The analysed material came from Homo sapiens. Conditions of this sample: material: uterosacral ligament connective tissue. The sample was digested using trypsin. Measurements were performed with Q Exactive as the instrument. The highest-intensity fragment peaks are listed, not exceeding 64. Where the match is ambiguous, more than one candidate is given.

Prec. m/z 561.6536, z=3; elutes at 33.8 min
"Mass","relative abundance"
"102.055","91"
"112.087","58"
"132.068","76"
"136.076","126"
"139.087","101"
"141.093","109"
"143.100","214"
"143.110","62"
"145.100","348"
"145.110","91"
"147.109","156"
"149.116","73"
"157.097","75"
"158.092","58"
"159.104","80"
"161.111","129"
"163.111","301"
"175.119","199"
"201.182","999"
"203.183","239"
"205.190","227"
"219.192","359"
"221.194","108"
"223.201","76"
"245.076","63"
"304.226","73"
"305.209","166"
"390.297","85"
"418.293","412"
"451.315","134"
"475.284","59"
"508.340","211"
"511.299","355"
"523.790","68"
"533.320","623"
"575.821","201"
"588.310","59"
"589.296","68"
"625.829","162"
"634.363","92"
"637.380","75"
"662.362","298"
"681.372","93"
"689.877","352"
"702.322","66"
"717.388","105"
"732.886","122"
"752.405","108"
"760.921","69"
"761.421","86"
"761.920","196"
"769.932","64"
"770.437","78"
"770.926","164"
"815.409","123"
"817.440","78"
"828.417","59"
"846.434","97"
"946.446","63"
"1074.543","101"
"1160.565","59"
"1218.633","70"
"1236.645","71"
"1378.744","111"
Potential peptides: {"[+304.2054]-LDELRDEGK[+304.2054]": 0.99}
Error: -4.2 ppm | Bonds covered: 7 of 8 | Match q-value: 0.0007 | Observed mass: 1681.939 Da
Fragment ions: 533.320 b_2 | 418.293 b_1 | 511.299 y_6 2+ | 662.362 b_3 | 508.340 y_2 | 575.821 y_7 2+ | 305.209 cleaved tag | 451.315 y_1 | 752.405 y_4 | 634.363 a_3 | 102.055 imm(E) | 390.297 a_1 | 637.380 y_3 | 523.790 b_6 2+ | 588.310 b_7 2+ | 112.087 imm(R-NH3)